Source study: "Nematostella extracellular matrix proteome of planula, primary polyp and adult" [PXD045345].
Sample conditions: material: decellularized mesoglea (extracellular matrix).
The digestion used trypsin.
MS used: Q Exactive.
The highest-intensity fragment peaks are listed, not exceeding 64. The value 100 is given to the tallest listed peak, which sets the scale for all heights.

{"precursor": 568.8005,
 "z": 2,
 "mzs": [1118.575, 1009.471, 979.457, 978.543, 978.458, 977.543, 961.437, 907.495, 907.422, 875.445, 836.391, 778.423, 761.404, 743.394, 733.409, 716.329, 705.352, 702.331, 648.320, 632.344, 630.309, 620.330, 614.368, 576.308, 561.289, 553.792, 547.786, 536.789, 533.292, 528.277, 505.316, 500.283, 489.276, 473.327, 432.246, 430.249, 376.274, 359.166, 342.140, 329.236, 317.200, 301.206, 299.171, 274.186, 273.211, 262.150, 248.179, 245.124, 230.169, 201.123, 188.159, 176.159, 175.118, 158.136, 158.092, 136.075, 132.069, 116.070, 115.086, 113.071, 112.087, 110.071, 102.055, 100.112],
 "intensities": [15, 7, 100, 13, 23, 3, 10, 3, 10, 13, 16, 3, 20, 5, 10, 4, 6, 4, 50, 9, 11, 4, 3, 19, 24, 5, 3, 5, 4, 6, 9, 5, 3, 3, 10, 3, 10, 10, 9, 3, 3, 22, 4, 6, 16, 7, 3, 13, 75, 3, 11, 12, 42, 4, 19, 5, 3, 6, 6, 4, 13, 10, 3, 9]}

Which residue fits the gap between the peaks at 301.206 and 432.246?
The observed gap, 131.040, agrees with the residue mass of methionine (M), 131.040.

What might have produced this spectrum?
1. (tmt)-AMESINSR [confident, 99%]

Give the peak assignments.
102.055 imm. E; 112.087 imm. R-NH3; 158.092 y1-NH3; 175.118 y1; 201.123 int(SI); 230.169 cleaved tag; 245.124 y2-NH3; 262.150 y2; 273.211 a1; 301.206 b1; 359.166 y3-NH3; 432.246 b2; 489.276 y4; 533.292 a3; 561.289 b3; 576.308 y5; 620.330 a4; 630.309 b4-H2O; 648.320 b4; 705.352 y6; 733.409 a5; 743.394 b5-H2O; 761.404 b5; 836.391 y7; 875.445 b6

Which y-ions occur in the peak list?
y1, y2, y4, y5, y6 and y7.

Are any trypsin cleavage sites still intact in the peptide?
There are none.